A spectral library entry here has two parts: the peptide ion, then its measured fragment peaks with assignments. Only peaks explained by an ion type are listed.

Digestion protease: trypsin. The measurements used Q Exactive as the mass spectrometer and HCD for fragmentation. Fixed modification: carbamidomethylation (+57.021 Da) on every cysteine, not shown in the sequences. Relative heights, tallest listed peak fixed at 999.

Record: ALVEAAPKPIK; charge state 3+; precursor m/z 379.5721
pk 84.081 80 = imm(K-NH3)
pk 86.097 888 = imm(L/I)
pk 102.055 47 = imm(E)
pk 129.102 86 = y1-H2O+
pk 130.086 69 = y1-NH3+
pk 147.112 178 = y1+
pk 157.133 999 = a2+
pk 173.092 20 = int(EA-CO)
pk 185.128 245 = b2+
pk 185.164 146 = int(LV-CO)
pk 201.086 49 = int(EA)
pk 201.122 418 = int(VE-CO)
pk 211.144 22 = int(PI)
pk 213.159 47 = int(LV)
pk 226.154 235 = int(PK)
pk 229.117 410 = int(VE)
pk 291.701 80 = y5++
pk 297.190 20 = int(APK)
pk 300.154 177 = int(VEA)
pk 327.219 47 = y6++
pk 339.235 19 = y3-H2O+
pk 357.248 304 = y3+
pk 362.738 101 = y7++
pk 371.191 41 = int(VEAA)
pk 418.253 250 = y8-H2O++
pk 427.260 136 = y8++
pk 436.287 56 = int(PKPI)
pk 476.793 198 = y9++
pk 582.394 330 = y5+
pk 653.432 148 = y6+
pk 724.469 500 = y7+
pk 853.509 168 = y8+
Posterior probability: 0.99

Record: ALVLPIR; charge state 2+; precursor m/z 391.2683
pk 70.066 154 = imm(P)
pk 72.081 340 = imm(V)
pk 86.097 833 = imm(L/I)
pk 157.133 999 = a2+
pk 175.118 226 = y1+
pk 185.128 644 = b2+
pk 185.164 195 = int(LV-CO)
pk 213.159 145 = int(LV)
pk 284.196 173 = b3+
pk 368.229 81 = y3-NH3+
pk 385.254 622 = y3+
pk 498.337 506 = y4+
pk 597.405 848 = y5+
Posterior probability: 0.85
Other contenders: ALVLPLR, probability 0.10

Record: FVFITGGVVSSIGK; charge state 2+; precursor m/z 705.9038
pk 120.080 927 = imm(F)
pk 129.102 144 = y1-H2O+
pk 147.112 127 = y1+
pk 173.128 93 = int(SI-CO)
pk 201.122 114 = int(SI)
pk 204.133 122 = y2+
pk 219.148 832 = a2+
pk 233.164 418 = int(FI-CO)
pk 247.143 903 = b2+
pk 254.149 168 = int(ITG-H2O)
pk 261.158 170 = int(FI)
pk 272.159 208 = int(ITG)
pk 362.206 89 = int(FIT)
pk 394.211 534 = b3+
pk 491.281 155 = y5+
pk 590.349 135 = y6+
pk 746.441 148 = y8+
pk 803.458 511 = y9+
pk 904.506 999 = y10+
pk 1017.588 300 = y11+
pk 1164.659 411 = y12+
Posterior probability: 0.99

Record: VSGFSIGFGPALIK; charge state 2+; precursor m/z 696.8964
pk 120.080 752 = imm(F)
pk 129.102 176 = y1-H2O+
pk 130.086 100 = y1-NH3+
pk 147.112 222 = y1+
pk 157.133 484 = int(AL-CO)
pk 159.112 154 = a2+
pk 173.128 145 = int(SI-CO)
pk 185.128 249 = int(AL)
pk 187.107 223 = b2+
pk 201.122 146 = int(SI)
pk 226.117 251 = b3-H2O+
pk 244.128 145 = b3+
pk 260.196 160 = y2+
pk 292.127 173 = int(SGF)
pk 541.367 92 = y5+
pk 598.388 270 = y6+
pk 745.458 211 = y7+
pk 802.479 999 = y8+
pk 915.565 295 = y9+
pk 1002.594 543 = y10+
pk 1206.684 139 = y12+
Posterior probability: 0.99

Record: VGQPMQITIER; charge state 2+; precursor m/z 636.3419
pk 101.071 719 = imm(Q)
pk 129.102 269 = a2+
pk 157.097 157 = b2+
pk 175.118 178 = y1+
pk 285.154 230 = b3+
pk 494.266 480 = y8++
pk 518.291 191 = y4+
pk 549.290 202 = y9-H2O++
pk 631.374 144 = y5+
pk 759.434 185 = y6+
pk 987.524 999 = y8+
Posterior probability: 0.99